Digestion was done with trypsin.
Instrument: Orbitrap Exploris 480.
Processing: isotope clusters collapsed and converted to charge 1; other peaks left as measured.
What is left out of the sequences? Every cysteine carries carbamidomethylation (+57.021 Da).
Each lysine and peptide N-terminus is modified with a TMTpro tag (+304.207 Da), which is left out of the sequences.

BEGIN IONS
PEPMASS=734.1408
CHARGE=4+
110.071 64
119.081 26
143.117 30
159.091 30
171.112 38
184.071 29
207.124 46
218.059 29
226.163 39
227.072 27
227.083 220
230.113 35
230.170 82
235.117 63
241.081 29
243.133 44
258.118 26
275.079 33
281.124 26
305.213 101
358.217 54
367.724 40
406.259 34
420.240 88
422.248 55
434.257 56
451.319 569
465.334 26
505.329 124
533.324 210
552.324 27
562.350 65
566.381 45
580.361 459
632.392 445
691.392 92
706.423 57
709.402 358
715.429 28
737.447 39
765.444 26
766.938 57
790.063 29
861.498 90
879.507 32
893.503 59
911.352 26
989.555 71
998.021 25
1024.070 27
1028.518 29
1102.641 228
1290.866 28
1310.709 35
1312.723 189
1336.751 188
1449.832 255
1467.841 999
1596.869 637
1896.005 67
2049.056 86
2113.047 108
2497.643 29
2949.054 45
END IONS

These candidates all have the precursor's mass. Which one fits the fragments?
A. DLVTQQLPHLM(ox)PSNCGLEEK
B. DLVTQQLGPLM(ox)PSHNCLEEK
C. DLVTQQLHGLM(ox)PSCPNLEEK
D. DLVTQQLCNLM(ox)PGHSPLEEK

Option A.

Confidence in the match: 99%
Explained peaks:
immonium H 110.071
int(GL-CO) 143.117
int(GL) 171.112
int(PH-CO) 207.124
int(CG) 218.059
y1++ 226.163
int(TQ) 230.113
int(PH) 235.117
int(LE) 243.133
int(NC) 275.079
cleaved tag 305.213
b1 420.240
y1 451.319
a2 505.329
b2 533.324
y2-H2O 562.350
y2 580.361
b3 632.392
y3-H2O 691.392
y3 709.402
b4-H2O 715.429
b5 861.498
y5 879.507
b6 989.555
y15-NH3++ 1028.518
b7 1102.641
b9 1336.751
b10 1449.832
b11 1596.869